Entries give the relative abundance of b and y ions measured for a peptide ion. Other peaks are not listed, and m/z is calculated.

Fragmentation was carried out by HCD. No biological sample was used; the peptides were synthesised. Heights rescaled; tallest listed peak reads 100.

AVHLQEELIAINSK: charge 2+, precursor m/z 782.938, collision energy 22
697.886 / 100 [y12^2+]
308.172 / 27 [b3]
348.188 / 24 [y3]
1016.562 / 24 [y9]
1033.568 / 23 [b9]
1257.705 / 23 [y11]
421.256 / 21 [b4]
1144.621 / 21 [y10]
532.309 / 19 [y5]
1217.689 / 16 [b11]
920.484 / 13 [b8]
549.314 / 11 [b5]
1104.605 / 11 [b10]
887.520 / 10 [y8]
678.357 / 9 [b6]
234.145 / 8 [y2]
461.272 / 8 [y4]
807.400 / 8 [b7]
645.393 / 6 [y6]
147.113 / 5 [y1]

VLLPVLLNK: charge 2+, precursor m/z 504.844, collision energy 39
213.160 / 100 [b2]
683.445 / 49 [y6]
261.156 / 29 [y2]
487.324 / 26 [y4]
374.240 / 22 [y3]
423.297 / 21 [b4]
342.226 / 15 [y6^2+]
147.113 / 14 [y1]
796.529 / 9 [y7]
586.392 / 7 [y5]

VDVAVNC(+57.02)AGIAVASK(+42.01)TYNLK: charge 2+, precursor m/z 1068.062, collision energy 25
1136.631 / 100 [y10]
385.208 / 71 [b4]
966.525 / 70 [y8]
1306.737 / 56 [y12]
1651.847 / 51 [y15]
1065.594 / 45 [y9]
895.488 / 37 [y7]
314.171 / 33 [b3]
1377.774 / 32 [y13]
484.277 / 28 [b5]
638.351 / 24 [y5]
1537.804 / 23 [y14]
374.240 / 16 [y3]
999.493 / 16 [b10]
1070.530 / 16 [b11]
758.350 / 14 [b7]
1249.715 / 14 [y11]
808.456 / 13 [y6]
598.320 / 11 [b6]
829.387 / 10 [b8]
537.303 / 6 [y4]
1169.598 / 6 [b12]
147.113 / 4 [y1]
260.197 / 4 [y2]
215.103 / 3 [b2]

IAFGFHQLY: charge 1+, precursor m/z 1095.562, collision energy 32
801.404 / 100 [b7]
673.346 / 80 [b6]
560.283 / 61 [y4]
914.488 / 29 [b8]
389.218 / 20 [b4]
182.081 / 11 [y1]
536.287 / 10 [b5]
911.441 / 10 [y7]
982.478 / 7 [y8]
185.128 / 6 [b2]
764.373 / 6 [y6]

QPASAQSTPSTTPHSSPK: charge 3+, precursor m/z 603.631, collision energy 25
519.764 / 100 [y10^2+]
1038.521 / 58 [y10]
652.341 / 28 [y6]
677.833 / 27 [y13^2+]
613.804 / 21 [y12^2+]
570.288 / 19 [y11^2+]
713.352 / 16 [y14^2+]
771.363 / 9 [b8]
854.437 / 9 [y8]
941.469 / 9 [y9]
326.674 / 8 [y6^2+]
583.283 / 8 [b6]
455.225 / 6 [b5]
792.387 / 6 [y16^2+]
756.868 / 5 [y15^2+]
244.166 / 4 [y2]
670.315 / 3 [b7]
1139.569 / 3 [y11]
331.198 / 2 [y3]
427.722 / 1 [y8^2+]
471.238 / 1 [y9^2+]
555.289 / 1 [y5]
783.363 / 1 [b16^2+]
1226.601 / 1 [y12]

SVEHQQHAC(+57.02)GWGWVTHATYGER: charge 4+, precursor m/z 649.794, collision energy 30
696.331 / 100 [y6]
625.294 / 69 [y5]
804.023 / 56 [y20^3+]
934.438 / 50 [y8]
417.199 / 48 [y7^2+]
689.291 / 48 [b12^2+]
761.008 / 48 [y19^3+]
833.390 / 48 [y7]
782.331 / 38 [b13^2+]
187.108 / 35 [b2]
423.696 / 35 [b7^2+]
467.723 / 33 [y8^2+]
840.373 / 33 [y14^2+]
459.215 / 31 [b8^2+]
760.357 / 31 [y13^2+]
638.807 / 27 [y11^2+]
831.865 / 25 [b14^2+]
175.119 / 19 [y1]
524.246 / 19 [y4]
875.891 / 19 [y15^2+]
709.326 / 17 [b6]
1033.506 / 17 [y9]
567.741 / 12 [b10^2+]
581.268 / 12 [b5]
634.281 / 12 [b16^3+]
882.389 / 12 [b15^2+]
657.960 / 10 [b17^3+]
361.183 / 6 [y3]
453.209 / 6 [b4]
517.257 / 6 [y9^2+]
610.296 / 6 [y10^2+]
846.385 / 6 [b7]
588.595 / 4 [b15^3+]
660.781 / 4 [b11^2+]
731.847 / 4 [y12^2+]
917.422 / 4 [b8]
1276.607 / 4 [y11]

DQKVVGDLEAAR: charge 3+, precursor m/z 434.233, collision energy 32
446.236 / 100 [y4]
317.193 / 88 [y3]
175.119 / 32 [y1]
471.256 / 30 [b4]
428.232 / 23 [b8^2+]
559.320 / 23 [y5]
742.373 / 21 [b7]
246.156 / 19 [y2]
731.368 / 17 [y7]
244.093 / 16 [b2]
372.188 / 10 [b3]
570.325 / 10 [b5]
674.347 / 6 [y6]
830.437 / 6 [y8]
627.346 / 5 [b6]
529.304 / 4 [y10^2+]
280.164 / 3 [y5^2+]
855.457 / 3 [b8]
314.177 / 2 [b6^2+]
371.690 / 2 [b7^2+]
528.272 / 2 [b10^2+]
929.505 / 2 [y9]
159.100 / 1 [y3^2+]

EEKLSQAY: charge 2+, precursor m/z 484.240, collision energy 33
182.081 / 100 [y1]
253.118 / 20 [y2]
709.388 / 6 [y6]
715.362 / 6 [b6]
500.271 / 4 [b4]
786.399 / 4 [b7]
259.092 / 2 [b2]
387.187 / 2 [b3]
355.198 / 1 [y6^2+]